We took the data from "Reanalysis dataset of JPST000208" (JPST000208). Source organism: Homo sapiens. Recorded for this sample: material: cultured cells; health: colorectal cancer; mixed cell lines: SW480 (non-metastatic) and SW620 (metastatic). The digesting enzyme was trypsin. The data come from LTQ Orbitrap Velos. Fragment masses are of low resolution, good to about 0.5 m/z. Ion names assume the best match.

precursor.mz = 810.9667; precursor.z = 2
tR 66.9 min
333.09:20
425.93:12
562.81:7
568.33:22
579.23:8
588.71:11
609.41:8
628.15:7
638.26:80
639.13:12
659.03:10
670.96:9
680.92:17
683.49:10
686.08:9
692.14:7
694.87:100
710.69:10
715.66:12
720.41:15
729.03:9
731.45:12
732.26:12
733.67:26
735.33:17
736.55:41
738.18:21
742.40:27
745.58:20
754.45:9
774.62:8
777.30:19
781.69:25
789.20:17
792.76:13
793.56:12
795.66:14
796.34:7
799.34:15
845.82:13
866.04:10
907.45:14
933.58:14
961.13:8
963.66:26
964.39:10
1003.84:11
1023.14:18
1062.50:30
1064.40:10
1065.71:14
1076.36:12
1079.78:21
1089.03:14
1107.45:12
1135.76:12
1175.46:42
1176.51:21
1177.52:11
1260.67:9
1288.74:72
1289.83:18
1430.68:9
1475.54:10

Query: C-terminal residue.
Lysine, K.

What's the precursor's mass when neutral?
The m/z less the proton mass (1.00728), all multiplied by 2, is 1619.919 Da.

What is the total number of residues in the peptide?
13 residues long.

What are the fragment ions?
y2 = 333.09, b9 = 1062.50, b10 = 1175.46, b11 = 1288.74, y11-H2O^2 = 692.14, b6-H2O = 720.41, b10-H2O^2 = 579.23, b10 13C = 1176.51, b11 13C = 1289.83

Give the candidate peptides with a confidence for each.
- GYFTLRQPVILWK	85%